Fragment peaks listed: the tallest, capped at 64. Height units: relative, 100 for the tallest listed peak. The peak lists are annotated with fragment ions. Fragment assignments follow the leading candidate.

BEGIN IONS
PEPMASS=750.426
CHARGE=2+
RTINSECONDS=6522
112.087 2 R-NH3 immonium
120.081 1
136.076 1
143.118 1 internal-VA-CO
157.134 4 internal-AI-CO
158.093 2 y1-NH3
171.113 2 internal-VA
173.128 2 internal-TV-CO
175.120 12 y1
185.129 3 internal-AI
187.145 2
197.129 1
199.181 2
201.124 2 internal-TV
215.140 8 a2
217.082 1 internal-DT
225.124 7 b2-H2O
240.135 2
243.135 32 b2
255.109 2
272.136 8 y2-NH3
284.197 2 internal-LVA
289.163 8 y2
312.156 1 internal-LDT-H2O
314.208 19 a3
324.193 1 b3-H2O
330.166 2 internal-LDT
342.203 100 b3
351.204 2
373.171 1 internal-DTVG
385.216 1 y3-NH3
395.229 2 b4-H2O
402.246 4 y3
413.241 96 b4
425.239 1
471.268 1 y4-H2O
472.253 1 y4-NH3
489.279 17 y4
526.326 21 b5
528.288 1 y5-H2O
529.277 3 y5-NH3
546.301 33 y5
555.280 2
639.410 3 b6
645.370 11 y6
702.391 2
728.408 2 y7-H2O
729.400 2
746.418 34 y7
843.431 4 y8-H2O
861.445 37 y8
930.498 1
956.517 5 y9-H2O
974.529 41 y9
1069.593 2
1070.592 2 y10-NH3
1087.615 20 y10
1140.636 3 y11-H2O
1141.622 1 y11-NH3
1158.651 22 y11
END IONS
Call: (+27.99)-TLVAILDTVGSINR
Confidence in the match: 0.90
Formula: C65H114N18O22; Matched intensity: 97%; Residues whose order the peaks leave open: T1-L2

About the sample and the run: Species in the dataset: Candidatus Kuenenia stuttgartensis and Candidatus Brocadia sapporoensis. Sample conditions: material: enrichment culture biomass. Digest: trypsin. MS/MS on Q Exactive, fragmentation by HCD.